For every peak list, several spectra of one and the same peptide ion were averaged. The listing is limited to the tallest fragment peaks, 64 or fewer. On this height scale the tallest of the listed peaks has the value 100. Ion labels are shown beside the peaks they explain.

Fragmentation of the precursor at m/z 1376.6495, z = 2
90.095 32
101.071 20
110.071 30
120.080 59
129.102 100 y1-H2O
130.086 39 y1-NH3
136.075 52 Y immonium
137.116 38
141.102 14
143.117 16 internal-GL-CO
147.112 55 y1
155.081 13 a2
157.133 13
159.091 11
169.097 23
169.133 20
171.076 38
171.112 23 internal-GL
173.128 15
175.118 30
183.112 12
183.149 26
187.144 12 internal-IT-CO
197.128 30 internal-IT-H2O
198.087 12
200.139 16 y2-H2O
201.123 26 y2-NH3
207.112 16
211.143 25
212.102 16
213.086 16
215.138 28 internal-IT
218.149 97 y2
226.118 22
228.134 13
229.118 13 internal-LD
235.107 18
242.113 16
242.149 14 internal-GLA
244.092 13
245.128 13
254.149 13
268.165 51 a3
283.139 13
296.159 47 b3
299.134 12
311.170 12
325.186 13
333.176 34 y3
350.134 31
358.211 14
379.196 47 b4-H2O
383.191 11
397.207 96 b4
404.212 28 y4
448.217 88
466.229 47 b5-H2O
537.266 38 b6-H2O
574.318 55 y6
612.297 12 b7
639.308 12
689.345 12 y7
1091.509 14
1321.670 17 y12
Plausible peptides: {"Q[-17.0265]AITSAGTGC[+57.0215]MAALDAERYLDGLADAK": "strong"}
Mods: cyclisation to pyroglutamate on Q1 and carbamidomethylation on C10; Molecular formula: C115H186N32O42S2; Intensity explained: 56%; Bond coverage: 10 of 26; Protein match: Thioredoxin reductase (trxB, P0A9P4); Location: 295-321; Order not shown by the fragments: Q1-I3, S5-G7, T8-D15, A16-L20, G22-L23

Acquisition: The biological material was derived from Escherichia coli. Fragmented by HCD.